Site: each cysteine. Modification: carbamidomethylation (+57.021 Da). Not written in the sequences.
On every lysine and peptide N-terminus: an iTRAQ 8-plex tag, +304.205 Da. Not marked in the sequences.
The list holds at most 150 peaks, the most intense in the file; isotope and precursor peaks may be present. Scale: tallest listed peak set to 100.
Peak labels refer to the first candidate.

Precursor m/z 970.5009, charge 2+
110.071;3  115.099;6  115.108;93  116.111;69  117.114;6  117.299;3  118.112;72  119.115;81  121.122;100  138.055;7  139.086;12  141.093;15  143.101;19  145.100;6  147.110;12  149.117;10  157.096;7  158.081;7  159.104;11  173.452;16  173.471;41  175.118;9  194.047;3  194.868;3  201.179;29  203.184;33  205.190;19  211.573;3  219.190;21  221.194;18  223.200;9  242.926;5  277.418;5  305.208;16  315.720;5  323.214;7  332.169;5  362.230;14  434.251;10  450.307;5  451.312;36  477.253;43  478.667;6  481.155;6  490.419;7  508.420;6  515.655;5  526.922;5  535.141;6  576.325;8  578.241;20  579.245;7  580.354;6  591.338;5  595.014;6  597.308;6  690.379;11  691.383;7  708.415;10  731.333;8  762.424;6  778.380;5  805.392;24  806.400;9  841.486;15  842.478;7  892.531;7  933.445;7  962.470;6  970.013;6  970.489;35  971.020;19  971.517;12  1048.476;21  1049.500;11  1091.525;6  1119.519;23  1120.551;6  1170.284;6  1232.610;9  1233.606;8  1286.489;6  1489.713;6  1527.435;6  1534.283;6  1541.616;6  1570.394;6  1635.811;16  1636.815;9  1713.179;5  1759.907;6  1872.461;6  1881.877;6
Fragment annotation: y1 451.312 | y2 580.354 | y3 708.415 | y5 892.531 | b1 362.230 | b2 477.253 | b3 576.325 | b4 690.379 | b5 805.392 | b6 933.445 | b7 1048.476 | b8 1119.519 | b9 1232.610 | b11 1489.713 | a8 1091.525 | tag ion 305.208 | reporter ion 115.108 | reporter ion 116.111 | reporter ion 117.114 | reporter ion 118.112 | reporter ion 119.115 | reporter ion 121.122 | b4 13C 691.383 | b5 13C 806.400 | b9 13C 1233.606
ID: GDVNDQDAIQEK, 0.99
PTMs: only the fixed ones
Precursor error: -12.1 ppm
Intensity explained: 51%
Bonds covered: 11 of 11
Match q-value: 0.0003

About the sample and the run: Sample: Sus scrofa domesticus. Conditions of this sample: run type: fraction series; strain: Duroc x Landrace x Large White crossbred; material: longissimus dorsi skeletal muscle; multiplexed diets: control (1.31% lysine), lysine deficiency (0.83% lysine), lysine rescue, pooled reference; fraction: 8. Digestion enzyme: trypsin. Run on Orbitrap Fusion, fragmented with HCD.